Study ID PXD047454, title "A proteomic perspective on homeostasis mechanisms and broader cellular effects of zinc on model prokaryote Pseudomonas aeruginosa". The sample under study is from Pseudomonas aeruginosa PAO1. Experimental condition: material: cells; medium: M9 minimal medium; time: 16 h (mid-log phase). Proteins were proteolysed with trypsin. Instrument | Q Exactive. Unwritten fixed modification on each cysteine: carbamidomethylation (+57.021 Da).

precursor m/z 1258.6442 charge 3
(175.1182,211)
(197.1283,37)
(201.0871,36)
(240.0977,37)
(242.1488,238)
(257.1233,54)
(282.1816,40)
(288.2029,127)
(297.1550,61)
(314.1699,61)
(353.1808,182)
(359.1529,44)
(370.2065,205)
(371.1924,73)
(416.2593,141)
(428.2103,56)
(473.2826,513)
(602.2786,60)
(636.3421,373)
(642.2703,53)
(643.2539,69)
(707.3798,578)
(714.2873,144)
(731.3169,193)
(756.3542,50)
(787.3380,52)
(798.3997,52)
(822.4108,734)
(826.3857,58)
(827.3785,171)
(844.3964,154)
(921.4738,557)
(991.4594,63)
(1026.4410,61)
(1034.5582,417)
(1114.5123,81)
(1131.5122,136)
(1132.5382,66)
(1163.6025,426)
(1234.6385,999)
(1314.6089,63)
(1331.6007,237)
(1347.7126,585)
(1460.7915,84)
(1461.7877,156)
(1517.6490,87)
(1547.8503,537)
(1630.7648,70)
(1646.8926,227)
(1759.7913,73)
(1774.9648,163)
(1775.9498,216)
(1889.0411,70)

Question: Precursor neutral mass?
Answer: 3772.911 Da, obtained as 3 × (m/z − 1.00728).

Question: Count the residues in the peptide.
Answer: 35 residues long.

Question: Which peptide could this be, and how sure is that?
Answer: QLESSDALSEAAEADLQQLQVSLIAELVDAYGQLR
Certainty: 0.99

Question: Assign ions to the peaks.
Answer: 175.1182: y1 | 201.0871: internal EA | 242.1488: b2 | 257.1233: internal QQ | 288.2029: y2 | 314.1699: internal IAE | 353.1808: b3-H2O | 359.1529: internal SEAA | 370.2065: internal LQQ | 371.1924: b3 | 416.2593: y3 | 428.2103: internal ADLQ | 473.2826: y4 | 636.3421: y5 | 642.2703: b6-H2O | 643.2539: b6-NH3 | 707.3798: y6 | 714.2873: b7-NH3 | 731.3169: b7 | 822.4108: y7 | 826.3857: b8-H2O | 827.3785: b8-NH3 | 844.3964: b8 | 921.4738: y8 | 1034.5582: y9 | 1131.5122: b11 | 1163.6025: y10 | 1234.6385: y11 | 1331.6007: b13 | 1347.7126: y12 | 1460.7915: y13 | 1517.6490: b15 | 1547.8503: y14 | 1630.7648: b16 | 1646.8926: y15 | 1774.9648: y16